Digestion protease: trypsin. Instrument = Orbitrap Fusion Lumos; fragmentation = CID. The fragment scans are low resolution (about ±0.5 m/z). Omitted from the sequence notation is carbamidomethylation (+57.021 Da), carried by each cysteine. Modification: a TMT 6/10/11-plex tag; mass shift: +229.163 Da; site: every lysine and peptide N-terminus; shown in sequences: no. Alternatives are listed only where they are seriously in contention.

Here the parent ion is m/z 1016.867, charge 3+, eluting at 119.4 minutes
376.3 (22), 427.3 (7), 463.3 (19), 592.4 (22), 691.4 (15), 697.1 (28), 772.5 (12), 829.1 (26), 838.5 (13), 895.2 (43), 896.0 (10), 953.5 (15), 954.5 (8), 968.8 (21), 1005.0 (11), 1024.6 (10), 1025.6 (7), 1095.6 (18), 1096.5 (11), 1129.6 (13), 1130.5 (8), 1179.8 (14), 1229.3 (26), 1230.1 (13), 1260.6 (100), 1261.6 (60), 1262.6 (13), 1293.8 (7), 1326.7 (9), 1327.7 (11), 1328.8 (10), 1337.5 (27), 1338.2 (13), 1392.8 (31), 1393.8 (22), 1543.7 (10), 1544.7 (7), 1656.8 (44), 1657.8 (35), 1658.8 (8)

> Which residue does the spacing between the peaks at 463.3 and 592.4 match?
With a residue mass of 129.0, glutamate (E) matches the gap of 129.1.

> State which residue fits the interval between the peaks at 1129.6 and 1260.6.
The residue mass of methionine (M) is 131.0, which matches the gap of 131.0.

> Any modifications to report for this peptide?
No, none.

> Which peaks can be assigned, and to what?
y1: 376.3
y2: 463.3
y3: 592.4
y4: 691.4
y5: 838.5
y6: 953.5
y7: 1024.6
y8: 1095.6
y11: 1392.8
y11(2+): 697.1
y15(2+): 895.2
b8: 1129.6
b9: 1260.6
b12: 1543.7
b12(2+): 772.5
b13: 1656.8
b13(2+): 829.1
b20(2+): 1179.8
b21(2+): 1229.3
b22(2+): 1293.8
b23(2+): 1337.5
b16-H2O(2+): 968.8
y6 isotope: 954.5
y8 isotope: 1096.5
b8 isotope: 1130.5
b9 isotope: 1261.6
y11 isotope: 1393.8
b12 isotope: 1544.7
b13 isotope: 1657.8

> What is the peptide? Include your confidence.
IAEVENDEMPADLPSLAADFVESK
How sure: 0.99
Other candidates: -

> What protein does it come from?
Albumin (ALB, P02768), residues 314 to 337.